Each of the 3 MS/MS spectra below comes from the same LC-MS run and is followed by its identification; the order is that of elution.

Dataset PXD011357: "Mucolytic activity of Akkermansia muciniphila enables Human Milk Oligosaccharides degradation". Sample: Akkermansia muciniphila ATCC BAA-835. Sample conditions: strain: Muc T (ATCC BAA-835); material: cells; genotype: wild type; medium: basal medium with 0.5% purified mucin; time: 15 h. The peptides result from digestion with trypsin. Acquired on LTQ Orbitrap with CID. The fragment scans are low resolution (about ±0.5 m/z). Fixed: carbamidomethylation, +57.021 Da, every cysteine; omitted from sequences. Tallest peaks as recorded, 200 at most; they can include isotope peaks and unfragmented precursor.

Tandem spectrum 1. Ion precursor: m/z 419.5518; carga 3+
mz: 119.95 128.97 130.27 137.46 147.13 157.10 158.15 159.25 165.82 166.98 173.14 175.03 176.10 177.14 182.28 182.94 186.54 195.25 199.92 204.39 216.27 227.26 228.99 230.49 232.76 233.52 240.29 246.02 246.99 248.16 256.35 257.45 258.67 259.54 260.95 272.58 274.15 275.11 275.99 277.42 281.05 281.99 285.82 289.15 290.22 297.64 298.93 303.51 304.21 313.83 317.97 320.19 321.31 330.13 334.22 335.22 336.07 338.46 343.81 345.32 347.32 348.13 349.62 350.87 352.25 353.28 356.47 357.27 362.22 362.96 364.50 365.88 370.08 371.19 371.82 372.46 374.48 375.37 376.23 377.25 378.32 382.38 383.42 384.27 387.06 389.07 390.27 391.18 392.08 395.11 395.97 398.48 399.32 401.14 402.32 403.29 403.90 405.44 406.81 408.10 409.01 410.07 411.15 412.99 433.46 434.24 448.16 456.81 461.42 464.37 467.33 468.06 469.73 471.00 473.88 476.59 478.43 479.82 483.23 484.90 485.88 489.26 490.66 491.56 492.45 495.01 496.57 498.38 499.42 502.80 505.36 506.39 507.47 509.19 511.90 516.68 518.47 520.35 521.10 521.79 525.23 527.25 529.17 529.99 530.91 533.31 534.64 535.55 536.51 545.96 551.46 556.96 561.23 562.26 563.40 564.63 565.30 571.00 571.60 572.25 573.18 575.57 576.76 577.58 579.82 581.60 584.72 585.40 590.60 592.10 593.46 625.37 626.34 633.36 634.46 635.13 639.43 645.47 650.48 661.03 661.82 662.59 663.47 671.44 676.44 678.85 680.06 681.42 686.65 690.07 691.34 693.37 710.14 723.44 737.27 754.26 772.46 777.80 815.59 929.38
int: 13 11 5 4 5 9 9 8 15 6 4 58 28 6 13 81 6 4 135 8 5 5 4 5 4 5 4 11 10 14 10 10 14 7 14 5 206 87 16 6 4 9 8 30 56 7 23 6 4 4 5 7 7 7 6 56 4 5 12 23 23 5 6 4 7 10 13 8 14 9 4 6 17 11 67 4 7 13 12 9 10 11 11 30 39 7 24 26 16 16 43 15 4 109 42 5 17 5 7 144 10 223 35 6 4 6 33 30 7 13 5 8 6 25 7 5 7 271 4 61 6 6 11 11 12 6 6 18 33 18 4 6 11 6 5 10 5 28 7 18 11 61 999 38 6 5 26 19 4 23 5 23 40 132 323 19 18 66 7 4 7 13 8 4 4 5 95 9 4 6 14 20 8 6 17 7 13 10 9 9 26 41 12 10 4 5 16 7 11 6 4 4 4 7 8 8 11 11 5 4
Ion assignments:
mz,ion
182.94,b2-NH3
199.92,b2
410.07,b8-H2O(2+)
479.82,y9(2+)
529.17,y10(2+)
584.72,y11-H2O(2+) or y11-NH3(2+)
Rank 1: AQVWTHGGVSSK (confident)
Mods: none | Calculated mass: 1255.6309 Da | Precursor mass error: +2.1 ppm | Matched intensity: 34% | Bond coverage: 2 of 11 | Taxon: Akkermansia muciniphila | Stretches of unproven order: A1-Q2, W4-K12

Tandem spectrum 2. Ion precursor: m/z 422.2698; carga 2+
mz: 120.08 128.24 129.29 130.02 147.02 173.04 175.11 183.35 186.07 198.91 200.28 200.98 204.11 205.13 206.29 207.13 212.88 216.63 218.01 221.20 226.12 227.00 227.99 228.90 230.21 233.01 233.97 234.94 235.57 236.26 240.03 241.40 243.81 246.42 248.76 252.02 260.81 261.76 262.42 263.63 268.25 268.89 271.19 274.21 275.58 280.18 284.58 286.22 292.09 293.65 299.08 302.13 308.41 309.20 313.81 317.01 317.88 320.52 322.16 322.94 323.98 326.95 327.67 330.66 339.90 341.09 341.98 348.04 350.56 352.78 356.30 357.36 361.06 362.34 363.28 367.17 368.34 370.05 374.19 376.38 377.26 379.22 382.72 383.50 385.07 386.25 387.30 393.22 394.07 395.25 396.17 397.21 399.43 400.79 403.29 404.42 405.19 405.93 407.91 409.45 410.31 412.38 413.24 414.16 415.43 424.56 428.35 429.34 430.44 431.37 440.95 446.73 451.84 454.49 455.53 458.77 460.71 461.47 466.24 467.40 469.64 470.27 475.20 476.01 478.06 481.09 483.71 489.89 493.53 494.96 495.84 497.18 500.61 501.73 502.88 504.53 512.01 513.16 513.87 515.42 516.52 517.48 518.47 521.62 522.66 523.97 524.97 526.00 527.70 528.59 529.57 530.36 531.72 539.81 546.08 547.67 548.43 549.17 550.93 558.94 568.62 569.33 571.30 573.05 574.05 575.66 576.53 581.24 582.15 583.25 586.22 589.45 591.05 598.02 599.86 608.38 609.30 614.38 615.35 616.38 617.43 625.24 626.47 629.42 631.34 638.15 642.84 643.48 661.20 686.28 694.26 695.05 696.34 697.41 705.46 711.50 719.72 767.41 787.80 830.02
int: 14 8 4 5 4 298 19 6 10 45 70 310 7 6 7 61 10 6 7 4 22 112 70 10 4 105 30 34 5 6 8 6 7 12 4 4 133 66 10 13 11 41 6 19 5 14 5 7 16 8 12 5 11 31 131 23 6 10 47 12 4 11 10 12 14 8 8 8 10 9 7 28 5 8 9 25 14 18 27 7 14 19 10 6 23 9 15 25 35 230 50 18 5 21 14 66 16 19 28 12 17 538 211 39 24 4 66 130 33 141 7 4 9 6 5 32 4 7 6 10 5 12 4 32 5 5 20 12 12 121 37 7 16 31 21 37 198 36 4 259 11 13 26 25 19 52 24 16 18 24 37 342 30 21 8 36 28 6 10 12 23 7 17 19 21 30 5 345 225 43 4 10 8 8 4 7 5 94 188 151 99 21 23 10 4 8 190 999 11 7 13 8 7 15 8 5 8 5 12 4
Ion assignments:
mz,ion
173.04,a2
200.98,b2
374.19,y3
395.25,b4-H2O
396.17,b4-H2O M+1
431.37,y4
530.36,y5
643.48,y6
Rank 1: SIIVGLNK (confident)
Mods: none | Calculated mass: 842.5226 Da | Precursor mass error: +3.0 ppm | Matched intensity: 28% | Bond coverage: 4 of 7 | Taxon: Akkermansia muciniphila | Stretches of unproven order: S1-I2, L6-K8

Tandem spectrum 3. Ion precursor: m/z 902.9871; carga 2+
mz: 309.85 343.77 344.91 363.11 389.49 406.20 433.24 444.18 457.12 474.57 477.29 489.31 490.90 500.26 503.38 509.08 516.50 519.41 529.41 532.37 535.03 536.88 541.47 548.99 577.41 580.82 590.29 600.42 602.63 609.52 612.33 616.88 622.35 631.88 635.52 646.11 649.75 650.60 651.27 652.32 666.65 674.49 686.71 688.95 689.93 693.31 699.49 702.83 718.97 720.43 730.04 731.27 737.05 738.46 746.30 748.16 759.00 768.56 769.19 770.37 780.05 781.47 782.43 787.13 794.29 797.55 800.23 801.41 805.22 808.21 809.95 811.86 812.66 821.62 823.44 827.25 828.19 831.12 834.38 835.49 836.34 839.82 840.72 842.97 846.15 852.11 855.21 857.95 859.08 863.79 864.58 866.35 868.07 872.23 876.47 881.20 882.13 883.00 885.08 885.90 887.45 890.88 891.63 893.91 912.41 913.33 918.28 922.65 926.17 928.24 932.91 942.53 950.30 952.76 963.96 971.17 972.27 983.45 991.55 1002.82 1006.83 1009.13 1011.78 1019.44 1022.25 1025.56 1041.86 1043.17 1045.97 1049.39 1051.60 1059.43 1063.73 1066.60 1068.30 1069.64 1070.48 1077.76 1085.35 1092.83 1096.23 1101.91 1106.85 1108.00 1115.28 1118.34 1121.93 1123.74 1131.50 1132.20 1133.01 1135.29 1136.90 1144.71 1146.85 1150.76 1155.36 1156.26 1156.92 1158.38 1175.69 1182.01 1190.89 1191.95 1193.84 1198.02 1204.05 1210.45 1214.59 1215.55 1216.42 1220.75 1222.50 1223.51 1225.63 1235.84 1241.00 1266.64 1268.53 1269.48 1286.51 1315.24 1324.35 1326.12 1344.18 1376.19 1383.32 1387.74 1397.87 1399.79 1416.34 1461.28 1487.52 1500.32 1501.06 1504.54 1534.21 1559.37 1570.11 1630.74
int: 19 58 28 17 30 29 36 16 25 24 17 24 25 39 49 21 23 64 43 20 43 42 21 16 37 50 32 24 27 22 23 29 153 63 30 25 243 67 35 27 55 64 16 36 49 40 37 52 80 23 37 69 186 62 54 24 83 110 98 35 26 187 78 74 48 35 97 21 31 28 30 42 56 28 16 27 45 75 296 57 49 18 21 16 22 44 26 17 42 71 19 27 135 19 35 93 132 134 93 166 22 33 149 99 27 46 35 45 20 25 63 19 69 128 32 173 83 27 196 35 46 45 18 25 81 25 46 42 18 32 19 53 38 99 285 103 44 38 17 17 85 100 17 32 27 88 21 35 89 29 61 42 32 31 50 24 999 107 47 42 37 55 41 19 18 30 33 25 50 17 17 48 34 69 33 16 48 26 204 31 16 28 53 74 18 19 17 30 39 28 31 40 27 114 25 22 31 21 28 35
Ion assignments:
mz,ion
509.08,a4
737.05,b6 or y7
834.38,y8
835.49,y8 M+1
882.13,b7-H2O
893.91,precursor-H2O(2+)
971.17,b8
972.27,b8 M+1
1068.30,y10 or b9
1155.36,y11
1156.26,y11 M+1
1268.53,y12
1269.48,y12 M+1
1500.32,b13
Rank 1: ELFFISYAPFIATSAK (fairly confident)
Mods: none | Calculated mass: 1803.9447 Da | Precursor mass error: +8.3 ppm | Matched intensity: 25% | Bond coverage: 4 of 15 | Taxon: Akkermansia muciniphila | Stretches of unproven order: E1-F4, S6-A8, P9-T13, S14-K16